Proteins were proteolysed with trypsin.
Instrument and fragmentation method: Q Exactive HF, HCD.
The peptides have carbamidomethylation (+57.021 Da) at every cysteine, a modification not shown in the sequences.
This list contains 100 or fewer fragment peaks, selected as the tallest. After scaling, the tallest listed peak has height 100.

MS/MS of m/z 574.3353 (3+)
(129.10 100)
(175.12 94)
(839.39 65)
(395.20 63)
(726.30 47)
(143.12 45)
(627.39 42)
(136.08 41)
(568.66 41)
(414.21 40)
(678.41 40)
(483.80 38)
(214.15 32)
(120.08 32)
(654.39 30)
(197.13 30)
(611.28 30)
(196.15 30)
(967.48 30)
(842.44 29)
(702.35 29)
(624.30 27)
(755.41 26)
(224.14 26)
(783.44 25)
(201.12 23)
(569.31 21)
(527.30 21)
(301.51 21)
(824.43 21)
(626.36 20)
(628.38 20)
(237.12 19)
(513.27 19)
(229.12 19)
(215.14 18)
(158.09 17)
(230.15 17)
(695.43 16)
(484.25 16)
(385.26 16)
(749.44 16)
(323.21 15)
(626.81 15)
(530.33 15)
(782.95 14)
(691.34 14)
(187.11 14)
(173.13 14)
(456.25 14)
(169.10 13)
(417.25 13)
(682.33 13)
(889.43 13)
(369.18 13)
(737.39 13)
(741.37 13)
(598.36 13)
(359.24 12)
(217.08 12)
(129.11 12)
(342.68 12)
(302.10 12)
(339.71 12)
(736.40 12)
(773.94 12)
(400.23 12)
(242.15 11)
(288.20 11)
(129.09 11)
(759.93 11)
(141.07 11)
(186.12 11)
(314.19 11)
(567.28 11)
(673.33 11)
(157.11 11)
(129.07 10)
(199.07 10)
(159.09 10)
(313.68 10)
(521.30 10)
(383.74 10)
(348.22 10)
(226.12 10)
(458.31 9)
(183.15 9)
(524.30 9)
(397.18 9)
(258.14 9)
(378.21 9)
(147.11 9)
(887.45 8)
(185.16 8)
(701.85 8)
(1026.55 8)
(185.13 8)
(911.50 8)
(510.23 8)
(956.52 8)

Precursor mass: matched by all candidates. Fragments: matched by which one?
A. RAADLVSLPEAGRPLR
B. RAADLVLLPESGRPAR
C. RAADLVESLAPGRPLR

RAADLVESLAPGRPLR (C). The b and y ions that match come to 10 for A, 8 for B and 18 for C.

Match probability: 0.99
Ions assigned: 129.11 = a1, 157.11 = y1-18, 158.09 = y1-17, 175.12 = y1, 226.12 = internal APG, 288.20 = y2, 313.68 = b6^2, 339.71 = y6-17^2, 348.22 = y6^2, 378.21 = b7^2, 383.74 = y7^2, 385.26 = y3, 397.18 = b4-17, 414.21 = b4, 483.80 = y9^2, 527.30 = b5, 568.66 = precursor-17^3, 626.36 = b6, 654.39 = y12^2, 678.41 = y6-17, 695.43 = y6, 737.39 = b7-18, 749.44 = y7-17, 755.41 = b7, 773.94 = b15^2, 782.95 = y15^2, 824.43 = b8-18, 842.44 = b8, 1026.55 = b10
Looks chimeric with: QLVEDGIKLDTDGYR, charge 3, m/z 574.63; its peaks: 242.15 = b2, 395.20 = y3, 510.23 = y4, 611.28 = y5, 726.30 = y6, 839.39 = y7, 967.48 = y8